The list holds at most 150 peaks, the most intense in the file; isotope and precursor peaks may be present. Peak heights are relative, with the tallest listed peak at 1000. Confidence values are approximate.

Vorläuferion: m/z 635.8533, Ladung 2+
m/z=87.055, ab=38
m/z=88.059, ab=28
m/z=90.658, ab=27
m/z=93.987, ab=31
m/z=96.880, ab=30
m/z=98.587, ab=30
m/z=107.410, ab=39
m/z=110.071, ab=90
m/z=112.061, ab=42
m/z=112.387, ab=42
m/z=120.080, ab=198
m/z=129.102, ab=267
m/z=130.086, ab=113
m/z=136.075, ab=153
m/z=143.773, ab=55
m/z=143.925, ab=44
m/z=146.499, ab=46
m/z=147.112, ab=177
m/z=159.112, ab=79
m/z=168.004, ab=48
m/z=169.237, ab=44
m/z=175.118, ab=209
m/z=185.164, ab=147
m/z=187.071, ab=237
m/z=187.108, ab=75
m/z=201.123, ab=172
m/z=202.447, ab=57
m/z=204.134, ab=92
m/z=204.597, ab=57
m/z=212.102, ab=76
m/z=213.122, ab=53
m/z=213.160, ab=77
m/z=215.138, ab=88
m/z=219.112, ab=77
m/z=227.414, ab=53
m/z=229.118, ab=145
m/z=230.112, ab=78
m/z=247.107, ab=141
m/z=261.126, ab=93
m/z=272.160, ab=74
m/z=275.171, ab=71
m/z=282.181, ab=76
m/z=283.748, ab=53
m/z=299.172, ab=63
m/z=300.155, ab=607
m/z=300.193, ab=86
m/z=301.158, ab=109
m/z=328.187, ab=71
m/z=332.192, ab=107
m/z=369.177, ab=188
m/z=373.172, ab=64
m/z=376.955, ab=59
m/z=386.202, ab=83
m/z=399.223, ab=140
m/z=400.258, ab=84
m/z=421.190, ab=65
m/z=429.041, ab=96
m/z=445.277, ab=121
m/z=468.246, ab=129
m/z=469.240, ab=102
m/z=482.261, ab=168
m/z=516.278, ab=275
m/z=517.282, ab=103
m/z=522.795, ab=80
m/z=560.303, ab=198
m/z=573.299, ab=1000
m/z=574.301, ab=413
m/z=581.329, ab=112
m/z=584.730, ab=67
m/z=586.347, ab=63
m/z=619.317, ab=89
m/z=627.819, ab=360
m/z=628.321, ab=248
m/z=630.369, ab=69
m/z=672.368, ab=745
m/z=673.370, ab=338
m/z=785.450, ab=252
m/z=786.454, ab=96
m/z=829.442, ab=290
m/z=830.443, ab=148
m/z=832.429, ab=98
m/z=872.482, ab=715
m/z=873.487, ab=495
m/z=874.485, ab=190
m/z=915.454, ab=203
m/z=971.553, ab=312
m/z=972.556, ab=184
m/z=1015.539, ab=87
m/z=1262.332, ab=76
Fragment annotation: y1+ +K 147.11, y2+ +G 204.13, y3+ +A 275.17, y4+ +G 332.19, y6+ +PS 516.28, y7+ +G 573.30, y8+ +V 672.37, y9+ +I 785.45, y10+ +S 872.48, y11+ +V 971.55, b2+ +GE 187.07, b3+ +I 300.16, b4+ +V 399.22, y1-H2O+ 129.10, y1-NH3+ 130.09, y2-NH3+ 187.11, b5-H2O+ 468.25, b6-H2O+ 581.33, a3+ 272.16, int(IV-CO) 185.16, int(SI) 201.12, int(IV) 213.16, int(IVS-H2O) 282.18, int(IVS) 300.19, b3+ M+1 301.16, y6+ M+1 517.28, y7+ M+1 574.30, y8+ M+1 673.37, y9+ M+1 786.45, y10+ M+1 873.49, y10+ M+2 874.49, y11+ M+1 972.56
Putative IDs:
* GEIVSIVGPSGAGK: confident, 99%
Molecular formula: C55H95N15O19
Calculated mass: 1269.6929 Da
Bonds covered: 11 of 13
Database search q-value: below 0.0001
Order taken from the database: G1-E2, P9-S10

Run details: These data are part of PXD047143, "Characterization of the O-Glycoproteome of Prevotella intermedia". Sample organism: Prevotella intermedia ATCC 25611 = DSM 20706. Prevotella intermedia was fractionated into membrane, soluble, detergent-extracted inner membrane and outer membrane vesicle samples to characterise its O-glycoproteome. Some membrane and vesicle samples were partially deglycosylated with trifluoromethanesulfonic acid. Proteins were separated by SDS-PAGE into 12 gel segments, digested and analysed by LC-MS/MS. Sample conditions: strain: ATCC 25611. The peptides result from digestion with trypsin. The mass spectrometer was Orbitrap Fusion Lumos.